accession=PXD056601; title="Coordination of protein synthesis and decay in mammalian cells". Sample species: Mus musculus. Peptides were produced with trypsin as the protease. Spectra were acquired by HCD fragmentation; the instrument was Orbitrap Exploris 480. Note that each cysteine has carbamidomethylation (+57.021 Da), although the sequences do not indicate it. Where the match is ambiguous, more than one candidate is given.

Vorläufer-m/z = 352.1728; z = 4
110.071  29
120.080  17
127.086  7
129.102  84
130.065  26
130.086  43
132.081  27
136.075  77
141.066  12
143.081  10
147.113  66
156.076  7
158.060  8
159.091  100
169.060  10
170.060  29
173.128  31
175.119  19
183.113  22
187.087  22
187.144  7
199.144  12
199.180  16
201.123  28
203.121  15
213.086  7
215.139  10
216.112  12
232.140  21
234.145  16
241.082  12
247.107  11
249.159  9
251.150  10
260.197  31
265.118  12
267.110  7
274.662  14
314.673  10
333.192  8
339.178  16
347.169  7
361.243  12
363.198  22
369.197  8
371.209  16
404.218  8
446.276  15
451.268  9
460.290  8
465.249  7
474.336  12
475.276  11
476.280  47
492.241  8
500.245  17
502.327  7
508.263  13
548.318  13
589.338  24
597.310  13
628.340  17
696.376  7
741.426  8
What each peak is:
147.113  y1
234.145  y2
500.245  y4
628.340  y5
314.673  y5^2+
741.426  y6
129.102  y1-H2O
130.086  y1-NH3
508.263  y8-H2O^2+
169.060  b2-H2O
110.071  imm(H)
136.075  imm(Y)
159.091  imm(W)
First choice: EGWEYLKEHSK [near certain, 99%]
Modified residues: none
Calculated monoisotopic mass: 1404.6674 Da
Intensity explained: 40%
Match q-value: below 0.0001
From protein: MICOS complex subunit MIC13 (Micos13, Q8R404)
Residues: 109-119
Protein's organism: Mus musculus
Precursor neutral mass: 1404.662 Da
Residues the ladder does not order: E1-Y5, E8-H9